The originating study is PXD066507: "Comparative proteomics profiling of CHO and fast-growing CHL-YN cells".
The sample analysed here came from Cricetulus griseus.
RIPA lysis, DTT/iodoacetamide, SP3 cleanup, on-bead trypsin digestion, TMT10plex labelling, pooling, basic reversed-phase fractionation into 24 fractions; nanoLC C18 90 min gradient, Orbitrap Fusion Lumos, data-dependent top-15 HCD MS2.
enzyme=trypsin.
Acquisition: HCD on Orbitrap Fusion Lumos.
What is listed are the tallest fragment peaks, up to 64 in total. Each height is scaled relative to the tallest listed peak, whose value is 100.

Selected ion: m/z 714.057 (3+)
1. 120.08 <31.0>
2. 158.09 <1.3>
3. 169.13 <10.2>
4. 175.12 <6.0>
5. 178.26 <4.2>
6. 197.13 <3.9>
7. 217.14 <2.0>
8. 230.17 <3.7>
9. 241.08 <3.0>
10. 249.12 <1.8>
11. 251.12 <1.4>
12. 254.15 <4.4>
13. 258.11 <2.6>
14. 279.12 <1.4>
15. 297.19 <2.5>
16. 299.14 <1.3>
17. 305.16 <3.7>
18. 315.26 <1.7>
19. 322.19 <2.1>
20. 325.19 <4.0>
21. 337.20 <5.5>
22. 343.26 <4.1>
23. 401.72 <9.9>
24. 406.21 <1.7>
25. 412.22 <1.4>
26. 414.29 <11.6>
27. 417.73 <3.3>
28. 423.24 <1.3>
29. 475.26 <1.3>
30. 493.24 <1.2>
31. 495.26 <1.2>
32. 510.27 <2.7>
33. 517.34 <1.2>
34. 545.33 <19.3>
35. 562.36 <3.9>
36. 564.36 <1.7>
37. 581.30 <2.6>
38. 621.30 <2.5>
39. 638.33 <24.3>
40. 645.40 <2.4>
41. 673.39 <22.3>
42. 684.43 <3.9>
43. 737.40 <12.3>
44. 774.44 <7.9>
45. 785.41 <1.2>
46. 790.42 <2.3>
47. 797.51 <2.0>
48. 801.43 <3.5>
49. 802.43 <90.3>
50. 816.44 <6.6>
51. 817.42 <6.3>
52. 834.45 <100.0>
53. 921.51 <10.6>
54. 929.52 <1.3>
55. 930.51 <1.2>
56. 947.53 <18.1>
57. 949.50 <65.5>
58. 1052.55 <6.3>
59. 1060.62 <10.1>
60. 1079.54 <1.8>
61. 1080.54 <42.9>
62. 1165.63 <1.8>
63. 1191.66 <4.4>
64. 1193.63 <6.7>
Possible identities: {"[TMT6plex]-LAMQEFMILPVGASTFR": "99%"}
Modifications: a TMT 6/10/11-plex tag on the N-terminus
Chemical formula: C95[13C]4H159N22[15N]O25S2
Explained intensity: 92%
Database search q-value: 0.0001
Precursor neutral mass: 2139.149 Da
Fragment ions:
1. 120.08 <31.0> immonium F
2. 158.09 <1.3> y1-NH3
3. 169.13 <10.2> internal PV-CO
4. 175.12 <6.0> y1
5. 178.26 <4.2> unknown
6. 197.13 <3.9> internal PV
7. 217.14 <2.0> unknown
8. 230.17 <3.7> whole tag
9. 241.08 <3.0> unknown
10. 249.12 <1.8> internal TF
11. 251.12 <1.4> internal FM-CO
12. 254.15 <4.4> internal PVG
13. 258.11 <2.6> internal QE
14. 279.12 <1.4> internal FM
15. 297.19 <2.5> unknown
16. 299.14 <1.3> unknown
17. 305.16 <3.7> y2-NH3
18. 315.26 <1.7> a1
19. 322.19 <2.1> y2
20. 325.19 <4.0> internal PVGA
21. 337.20 <5.5> unknown
22. 343.26 <4.1> b1
23. 401.72 <9.9> unknown
24. 406.21 <1.7> y3-NH3
25. 412.22 <1.4> internal PVGAS
26. 414.29 <11.6> b2
27. 417.73 <3.3> y8^2
28. 423.24 <1.3> y3
29. 475.26 <1.3> unknown
30. 493.24 <1.2> y4-NH3
31. 495.26 <1.2> unknown
32. 510.27 <2.7> y4
33. 517.34 <1.2> a3
34. 545.33 <19.3> b3
35. 562.36 <3.9> unknown
36. 564.36 <1.7> unknown
37. 581.30 <2.6> y5
38. 621.30 <2.5> y6-NH3
39. 638.33 <24.3> y6
40. 645.40 <2.4> a4
41. 673.39 <22.3> b4
42. 684.43 <3.9> unknown
43. 737.40 <12.3> y7
44. 774.44 <7.9> a5
45. 785.41 <1.2> b5-NH3
46. 790.42 <2.3> unknown
47. 797.51 <2.0> unknown
48. 801.43 <3.5> unknown
49. 802.43 <90.3> b5
50. 816.44 <6.6> y8-H2O
51. 817.42 <6.3> y8-NH3
52. 834.45 <100.0> y8
53. 921.51 <10.6> a6
54. 929.52 <1.3> y9-H2O
55. 930.51 <1.2> y9-NH3
56. 947.53 <18.1> y9
57. 949.50 <65.5> b6
58. 1052.55 <6.3> a7
59. 1060.62 <10.1> y10
60. 1079.54 <1.8> unknown
61. 1080.54 <42.9> b7
62. 1165.63 <1.8> a8
63. 1191.66 <4.4> y11
64. 1193.63 <6.7> b8